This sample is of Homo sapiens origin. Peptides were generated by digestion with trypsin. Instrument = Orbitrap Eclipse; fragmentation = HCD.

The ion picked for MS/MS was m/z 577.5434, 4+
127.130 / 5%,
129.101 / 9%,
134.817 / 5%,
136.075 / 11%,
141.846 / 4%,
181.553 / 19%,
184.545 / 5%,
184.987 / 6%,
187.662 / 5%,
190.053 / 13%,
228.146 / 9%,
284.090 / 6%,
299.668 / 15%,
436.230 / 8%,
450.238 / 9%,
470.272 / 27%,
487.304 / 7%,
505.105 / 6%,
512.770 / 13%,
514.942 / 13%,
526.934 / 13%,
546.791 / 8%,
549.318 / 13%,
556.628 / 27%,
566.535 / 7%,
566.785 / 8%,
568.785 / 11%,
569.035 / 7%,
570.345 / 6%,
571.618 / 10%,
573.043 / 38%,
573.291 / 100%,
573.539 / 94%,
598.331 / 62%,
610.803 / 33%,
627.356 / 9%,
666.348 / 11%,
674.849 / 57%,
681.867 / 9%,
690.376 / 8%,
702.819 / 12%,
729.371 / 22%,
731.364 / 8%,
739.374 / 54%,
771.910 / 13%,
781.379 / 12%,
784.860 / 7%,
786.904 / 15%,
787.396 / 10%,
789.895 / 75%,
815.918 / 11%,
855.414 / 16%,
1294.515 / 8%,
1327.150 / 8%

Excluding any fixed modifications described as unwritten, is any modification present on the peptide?
Negative.

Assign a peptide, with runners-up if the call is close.
ARLEQMTEKEREQELFNR (very strong, 99%)

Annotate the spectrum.
228.15: b2
299.67: b5++
436.23: y3
450.24: y10+++
470.27: b4
526.93: y12+++
549.32: y4
573.04: prec-H2O++++
573.29: prec-NH3++++
573.54: prec-NH3++++ M+1
598.33: b5
610.80: y9++
674.85: y10++
729.37: b6
739.37: y11++
781.38: y12-NH3++
789.90: y12++
855.41: y13++

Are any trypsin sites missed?
Uncut after R2, K9 and R11; total 3.